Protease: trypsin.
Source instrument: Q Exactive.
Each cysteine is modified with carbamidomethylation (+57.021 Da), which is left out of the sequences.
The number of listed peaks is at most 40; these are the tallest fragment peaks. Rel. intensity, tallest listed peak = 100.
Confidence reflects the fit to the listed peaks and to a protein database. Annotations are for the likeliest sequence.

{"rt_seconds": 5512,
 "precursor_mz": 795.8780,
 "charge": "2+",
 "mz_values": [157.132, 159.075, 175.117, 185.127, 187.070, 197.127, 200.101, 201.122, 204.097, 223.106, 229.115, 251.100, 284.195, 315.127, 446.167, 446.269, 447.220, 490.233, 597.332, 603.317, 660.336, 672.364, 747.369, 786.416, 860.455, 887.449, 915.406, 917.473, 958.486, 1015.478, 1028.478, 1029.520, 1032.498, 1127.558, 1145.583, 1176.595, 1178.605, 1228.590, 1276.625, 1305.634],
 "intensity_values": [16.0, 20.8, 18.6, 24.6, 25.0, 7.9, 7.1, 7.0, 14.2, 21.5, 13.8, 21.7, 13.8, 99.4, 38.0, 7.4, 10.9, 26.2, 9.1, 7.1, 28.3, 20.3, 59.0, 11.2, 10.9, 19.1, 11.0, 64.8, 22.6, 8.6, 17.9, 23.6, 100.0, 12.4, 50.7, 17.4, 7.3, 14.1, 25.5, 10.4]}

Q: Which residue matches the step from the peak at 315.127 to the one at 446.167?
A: The gap equals 131.040 and corresponds to methionine (M), which has a residue mass of 131.040.

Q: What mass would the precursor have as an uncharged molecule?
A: Multiplying (m/z − 1.00728) by 2 gives a neutral mass of 1589.741 Da.

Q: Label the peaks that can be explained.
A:
ion	m/z
y1 +R	175.117
y4 +SNN	490.233
y5 +L	603.317
y6 +G	660.336
y7 +S	747.369
y8 +L	860.455
y9 +G	917.473
y10 +D	1032.498
y11 +I	1145.583
y12 +M	1276.625
b2 +DA	187.070
b3 +Q	315.127
b4 +M	446.167
y10-NH3	1015.478
a2	159.075
internal AQ	200.101
internal LS	201.122
internal ID	229.115

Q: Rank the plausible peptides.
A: DAQMIDGLSGLSNNR
Assignment confidence: very high

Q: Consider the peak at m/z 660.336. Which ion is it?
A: That's y6 at m/z 660.336, in other words the last 6 residues (GLSNNR), charge 1+.

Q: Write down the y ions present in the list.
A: y1, y4, y5, y6, y7, y8, y9, y10, y11 and y12.